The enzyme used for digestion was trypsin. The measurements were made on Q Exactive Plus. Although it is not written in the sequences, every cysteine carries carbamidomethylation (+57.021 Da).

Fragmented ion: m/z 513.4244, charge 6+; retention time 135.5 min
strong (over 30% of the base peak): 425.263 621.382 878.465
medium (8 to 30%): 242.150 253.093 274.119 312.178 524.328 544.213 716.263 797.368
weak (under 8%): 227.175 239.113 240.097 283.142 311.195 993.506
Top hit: LQETASWLLAQQLGDGSFHDPCPVIHR 0.90
PTMs: only the fixed ones; Precursor error: -0.2 ppm; Intensity explained: 85%; Backbone bonds with an ion: 8 of 26; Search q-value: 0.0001; Precursor neutral mass: 3074.503 Da; Stretches of unproven order: L1-Q2, E3-L13, G14-H19, P21-C22, H26-R27
Identified fragments:
- 227.175: internal LL
- 242.150: b2
- 253.093: internal HD
- 274.119: internal SW
- 311.195: y5++
- 312.178: y2
- 425.263: y3
- 524.328: y4
- 621.382: y5
- 797.368: y14++
- 878.465: y7
- 993.506: y8